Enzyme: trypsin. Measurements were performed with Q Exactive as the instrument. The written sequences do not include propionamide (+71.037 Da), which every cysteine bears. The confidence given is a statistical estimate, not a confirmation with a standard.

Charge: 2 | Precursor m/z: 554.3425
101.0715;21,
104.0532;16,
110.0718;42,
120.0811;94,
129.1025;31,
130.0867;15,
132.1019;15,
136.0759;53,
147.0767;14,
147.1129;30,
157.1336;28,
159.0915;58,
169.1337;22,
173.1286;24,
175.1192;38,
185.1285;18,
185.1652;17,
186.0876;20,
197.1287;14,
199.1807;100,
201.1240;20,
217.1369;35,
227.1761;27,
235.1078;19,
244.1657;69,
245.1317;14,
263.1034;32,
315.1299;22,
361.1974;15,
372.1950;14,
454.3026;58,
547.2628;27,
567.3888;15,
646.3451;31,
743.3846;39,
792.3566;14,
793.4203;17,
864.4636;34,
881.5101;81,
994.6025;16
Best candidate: ILGQELPLPK
Conf.: 0.99
Elemental formula: C52H90N12O14; Monoisotopic mass: 1106.6699 Da; Intensity explained: 38%; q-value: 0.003; Measured neutral mass: 1106.670 Da; Residues whose order the peaks leave open: G3-E5, P7-L8
Assigned peaks:
imm Q	101.0715
y1-H2O+	129.1025
y1-NH3+	130.0867
y1+	147.1129
a2+	199.1807
b2+	227.1761
y2+	244.1657
GQE internal	315.1299
y4+	454.3026
y5+	567.3888
y8+	881.5101
y9+	994.6025